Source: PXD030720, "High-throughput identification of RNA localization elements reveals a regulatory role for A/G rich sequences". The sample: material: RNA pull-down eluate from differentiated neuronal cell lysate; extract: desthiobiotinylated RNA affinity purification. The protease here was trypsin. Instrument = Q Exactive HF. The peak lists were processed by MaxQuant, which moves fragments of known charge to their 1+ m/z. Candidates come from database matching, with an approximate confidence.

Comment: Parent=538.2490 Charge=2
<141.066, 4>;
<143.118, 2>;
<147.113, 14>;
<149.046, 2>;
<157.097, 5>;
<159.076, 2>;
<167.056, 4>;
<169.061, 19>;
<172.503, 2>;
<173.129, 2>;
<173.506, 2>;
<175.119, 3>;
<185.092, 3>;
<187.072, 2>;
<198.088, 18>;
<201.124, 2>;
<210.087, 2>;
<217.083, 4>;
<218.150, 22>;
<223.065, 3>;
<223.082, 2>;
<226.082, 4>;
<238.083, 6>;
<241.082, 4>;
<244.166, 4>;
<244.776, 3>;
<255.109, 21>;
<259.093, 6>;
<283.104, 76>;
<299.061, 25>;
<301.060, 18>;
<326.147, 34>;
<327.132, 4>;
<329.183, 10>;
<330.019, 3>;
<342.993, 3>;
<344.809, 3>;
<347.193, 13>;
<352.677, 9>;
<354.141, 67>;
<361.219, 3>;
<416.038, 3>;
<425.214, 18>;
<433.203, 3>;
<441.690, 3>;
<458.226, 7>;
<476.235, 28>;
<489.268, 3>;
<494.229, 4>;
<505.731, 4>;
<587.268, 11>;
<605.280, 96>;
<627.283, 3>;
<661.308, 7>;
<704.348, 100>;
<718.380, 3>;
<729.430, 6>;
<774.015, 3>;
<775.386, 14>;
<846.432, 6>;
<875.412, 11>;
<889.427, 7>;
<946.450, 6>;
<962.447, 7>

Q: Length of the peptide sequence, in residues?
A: The peptide is 11 residues long.

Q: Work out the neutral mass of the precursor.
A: Subtract 1.00728 from the m/z and multiply the result by 2: 1074.483 Da.

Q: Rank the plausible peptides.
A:
- EGGGAVEEEAK - almost certain, 99%

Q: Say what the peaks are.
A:
y_1	147.113
a_2	159.076
b_2-H2O	169.061
b_2	187.072
y_2-NH3	201.124
y_2	218.150
b_3-H2O	226.082
internal-EE-H2O	241.082
internal-EE	259.093
b_4-H2O	283.104
y_3-H2O	329.183
y_3	347.193
y_6 2+	352.677
b_5-H2O	354.141
y_4-H2O	458.226
y_4	476.235
y_5-H2O	587.268
y_5	605.280
y_6	704.348
y_7	775.386
y_9	889.427
y_10	946.450

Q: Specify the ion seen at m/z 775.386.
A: At m/z 775.386: y_7, corresponding to the last 7 residues (AVEEEAK), charge 1+.

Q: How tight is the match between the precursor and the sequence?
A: The m/z calculates to 538.2487, so the error is +0.5 ppm.

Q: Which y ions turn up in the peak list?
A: y1, y2, y3, y4, y5, y6, y7, y9 and y10.

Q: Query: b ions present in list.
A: b2.